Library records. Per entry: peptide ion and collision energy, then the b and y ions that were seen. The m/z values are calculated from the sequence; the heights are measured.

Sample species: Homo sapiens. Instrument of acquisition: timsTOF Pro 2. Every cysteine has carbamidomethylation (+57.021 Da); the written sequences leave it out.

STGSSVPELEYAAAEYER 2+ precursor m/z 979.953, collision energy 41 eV
333.140	64	b4+
420.173	100	b5+
467.225	45	y3+
519.241	17	b6+
616.294	53	b7+
809.379	39	y7+
858.420	36	b9+
972.442	51	y8+
1101.485	42	y9+
1214.569	17	y10+
1221.563	68	b12+
1440.664	33	y12+

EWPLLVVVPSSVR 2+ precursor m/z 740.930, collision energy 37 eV
316.129	20	b2+
413.182	24	b3+
545.304	28	y5+
639.350	20	b5+
644.373	100	y6+
738.419	15	b6+
743.441	31	y7+
842.509	24	y8+
955.594	18	y9+
1068.678	23	y10+
1165.730	26	y11+

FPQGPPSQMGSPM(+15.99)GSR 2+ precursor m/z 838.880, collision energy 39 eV
319.172	48	y3+
373.187	46	b3+
430.208	49	b4+
563.261	65	y5+
650.293	30	y6+
707.314	27	y7+
838.355	37	y8+
839.405	100	b8+
966.413	13	y9+
970.445	28	b9+
1150.498	32	y11+
1247.551	17	y12+
1304.572	20	y13+
1432.631	11	y14+

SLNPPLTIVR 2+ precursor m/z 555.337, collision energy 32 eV
274.187	26	y2+
315.166	22	b3+
488.319	29	y4+
509.272	24	b5+
601.403	11	y5+
698.456	41	y6+
795.509	100	y7+
909.552	30	y8+
1022.636	27	y9+

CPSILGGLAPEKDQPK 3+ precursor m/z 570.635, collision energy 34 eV
244.166	81	y2+
345.123	32	b3+
372.224	45	y3+
421.224	78	y7++
456.743	10	y8++
458.207	66	b4+
513.285	37	y9++
570.306	65	y11++
571.291	46	b5+
615.346	42	y5+
626.848	53	y12++
628.312	44	b6+
683.390	61	y13++
685.334	51	b7+
726.906	49	y14++
744.389	22	y6+
775.433	41	y15++
782.395	26	b15++
798.418	28	b8+
841.441	100	y7+
869.455	31	b9+
912.479	13	y8+
966.508	28	b10+
1139.605	20	y11+

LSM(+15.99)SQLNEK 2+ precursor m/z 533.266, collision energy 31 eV
390.198	62	y3+
503.282	65	y4+
631.341	40	y5+
676.333	100	b6+
718.373	68	y6+
865.408	61	y7+
952.440	56	y8+

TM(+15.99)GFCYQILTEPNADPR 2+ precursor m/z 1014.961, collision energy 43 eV
272.172	76	y2+
458.236	80	y4+
613.211	92	b5+
669.331	73	y6+
776.274	50	b6+
798.374	72	y7+
899.422	38	y8+
1012.506	43	y9+
1017.417	100	b8+
1125.590	6	y10+
1253.648	52	y11+
1360.591	60	b11+
1576.742	69	y13+